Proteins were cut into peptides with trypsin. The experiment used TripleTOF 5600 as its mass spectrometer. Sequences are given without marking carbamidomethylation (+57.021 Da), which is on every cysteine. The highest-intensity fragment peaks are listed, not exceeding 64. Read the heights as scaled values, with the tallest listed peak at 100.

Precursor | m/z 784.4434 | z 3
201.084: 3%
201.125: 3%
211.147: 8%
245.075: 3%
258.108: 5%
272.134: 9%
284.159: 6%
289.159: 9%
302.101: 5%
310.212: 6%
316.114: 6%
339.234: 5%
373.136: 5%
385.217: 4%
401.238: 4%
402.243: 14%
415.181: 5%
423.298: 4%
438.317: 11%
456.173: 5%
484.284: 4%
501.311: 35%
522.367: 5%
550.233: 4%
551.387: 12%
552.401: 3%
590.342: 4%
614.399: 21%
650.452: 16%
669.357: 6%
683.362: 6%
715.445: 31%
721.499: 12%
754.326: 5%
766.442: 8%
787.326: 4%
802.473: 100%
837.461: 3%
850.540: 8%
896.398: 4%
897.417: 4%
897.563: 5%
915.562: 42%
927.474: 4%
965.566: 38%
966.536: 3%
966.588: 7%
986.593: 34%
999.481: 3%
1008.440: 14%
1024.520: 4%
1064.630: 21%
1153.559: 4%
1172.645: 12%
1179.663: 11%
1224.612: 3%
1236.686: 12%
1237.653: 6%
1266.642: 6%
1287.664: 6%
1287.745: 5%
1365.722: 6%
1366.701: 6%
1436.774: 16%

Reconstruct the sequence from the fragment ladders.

For the precursor at m/z 784.4434 in charge state 3+, the neutral mass is 2350.308 Da.

From a start of water plus a proton (19.018), the y ions read from the C-terminal end:
y2 289.159: +270.141 = a gap that may be N + R (this step gives no order)
y3 402.243: +113.084 = L/I
y4 501.311: +99.068 = V
y5 614.399: +113.088 = L/I
y6 715.445: +101.046 = T
y7 802.473: +87.028 = S
y8 915.562: +113.089 = L/I
y9 986.593: +71.031 = A
y11 1172.645: +186.052 = a gap that may be A + D, or E + G (this step gives no order)
Subtract the last y ion from the whole peptide (MH+): 1178.67 = residues not identified by this step

b series read N-terminus first; origin at a proton (1.007):
b 339.234: +338.227 = residues not identified by this step
b 551.387: +212.153 = a gap that may be L/I + V (this step gives no order)
b 650.452: +99.065 = V
b 721.499: +71.047 = A
b 850.540: +129.041 = E
b 965.566: +115.026 = D
b 1064.630: +99.064 = V
b 1179.663: +115.033 = D
b 1236.686: +57.023 = G
b 1365.722: +129.036 = E
b 1436.774: +71.052 = A

Reading, N- to C-terminus: [338.227][212.153]VAEDVDGEALSTLVL[270.141] (unresolved stretches are given as masses). Leu and Ile weigh the same, so both are written L.

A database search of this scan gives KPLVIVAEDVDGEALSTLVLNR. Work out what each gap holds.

338.227 = KPL (calculated 338.232)
212.153 = VI (calculated 212.152)
270.141 = NR (calculated 270.144)
Its calculated mass is 2350.311 Da, and the precursor gives 2350.308.

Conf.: 0.99
Peak annotations:
289.159	y2
402.243	y3
501.311	y4
614.399	y5
715.445	y6
802.473	y7
915.562	y8
986.593	y9
1172.645	y11
339.234	b3
551.387	b5
650.452	b6
721.499	b7
850.540	b8
965.566	b9
1064.630	b10
1179.663	b11
590.342	b11^2+
1236.686	b12
1365.722	b13
683.362	b13^2+
1436.774	b14
272.134	y2-17
385.217	y3-17
484.284	y4-17
897.563	y8-18
211.147	b4-17^2+
966.536	b19-18^2+
245.075	int. ED
258.108	int. GEA
310.212	int. PLV
316.114	int. AED
373.136	int. DGEA
401.238	int. STLV
415.181	int. VAED
423.298	int. PLVI
522.367	int. PLVIV